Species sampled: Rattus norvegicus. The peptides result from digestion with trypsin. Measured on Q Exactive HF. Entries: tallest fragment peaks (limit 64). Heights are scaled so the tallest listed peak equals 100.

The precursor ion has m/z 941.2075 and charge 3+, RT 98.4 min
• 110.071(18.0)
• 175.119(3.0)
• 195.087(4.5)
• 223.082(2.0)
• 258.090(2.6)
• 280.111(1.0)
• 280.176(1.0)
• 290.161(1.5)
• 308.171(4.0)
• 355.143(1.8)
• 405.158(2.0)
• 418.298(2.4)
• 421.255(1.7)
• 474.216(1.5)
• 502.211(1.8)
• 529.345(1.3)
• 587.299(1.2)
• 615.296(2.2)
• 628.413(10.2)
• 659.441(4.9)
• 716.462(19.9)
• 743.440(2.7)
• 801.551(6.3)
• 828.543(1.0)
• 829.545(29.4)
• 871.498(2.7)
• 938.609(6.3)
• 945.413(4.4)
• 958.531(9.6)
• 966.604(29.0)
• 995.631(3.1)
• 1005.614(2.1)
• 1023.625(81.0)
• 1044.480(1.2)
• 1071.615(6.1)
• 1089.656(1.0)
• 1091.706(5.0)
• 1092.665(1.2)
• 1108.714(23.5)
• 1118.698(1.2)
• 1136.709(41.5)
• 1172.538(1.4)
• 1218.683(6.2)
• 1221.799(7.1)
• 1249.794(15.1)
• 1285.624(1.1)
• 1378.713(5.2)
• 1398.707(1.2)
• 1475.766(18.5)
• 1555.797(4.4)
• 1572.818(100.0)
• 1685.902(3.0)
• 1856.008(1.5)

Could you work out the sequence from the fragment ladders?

The neutral mass of the precursor (m/z 941.2075, 3+) is 2820.601 Da.

The y ladder begins at 19.018 (water plus a proton) and is read from the C-terminus:
y1 175.119: +156.101 = R
y 529.345: +354.226 = a gap, not read here
y 628.413: +99.068 = V
y 743.440: +115.027 = D
y 871.498: +128.058 = Q
y 958.531: +87.033 = S
y 1071.615: +113.084 = L/I
y 1218.683: +147.068 = F
y 1378.713: +160.030 = C(+57.02)
y 1475.766: +97.053 = P
y 1572.818: +97.052 = P
y 1685.902: +113.084 = L/I
y 1856.008: +170.106 = a gap consistent with A + V, or G + L/I
From the last y ion to the whole peptide (MH+): 965.60 = a gap, not read here

We read the b series from the N-terminus, starting from a proton (1.007):
b1 418.298: +417.291 = L/I with the terminal +304.21
b3 659.441: +241.143 = a gap consistent with L/I + Q
b4 716.462: +57.021 = G
b5 829.545: +113.083 = L/I
b6 966.604: +137.059 = H
b7 1023.625: +57.021 = G
b8 1136.709: +113.084 = L/I
b9 1249.794: +113.085 = L/I

What the steps support is [+304.2071]-L(241.143 Da)GLHGLLPPC[+57.0215]FLSQDV(354.226 Da)R; they leave the rest open. L stands for leucine or isoleucine, which have the same mass.

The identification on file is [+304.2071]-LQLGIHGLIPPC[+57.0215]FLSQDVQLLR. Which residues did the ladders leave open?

241.143: QL, 241.143 by calculation
354.226: QLL, 354.227 by calculation
The whole peptide comes to 2820.601 Da, against 2820.601 measured.

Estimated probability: 99%
Fragment ions:
1572.818 y13
1023.625 b7
1136.709 b8
829.545 b5
966.604 b6
1108.714 a8
716.462 b4
1475.766 y12
110.071 imm. H
1249.794 b9
628.413 y5
958.531 y8
1221.799 a9
938.609 a6
801.551 a5
1218.683 y10
1071.615 y9
1378.713 y11
659.441 b3
195.087 HG internal
1555.797 y13-17
308.171 GIH internal
995.631 a7
175.119 y1
1685.902 y14
871.498 y7
743.440 y6
258.090 PC[+57.0215] internal
418.298 b1
615.296 PPC[+57.0215]FL internal
1005.614 b7-18
405.158 PC[+57.0215]F internal
355.143 PPC[+57.0215] internal
502.211 PPC[+57.0215]F internal
421.255 LGIH internal
1856.008 y16
529.345 y4
1118.698 b8-18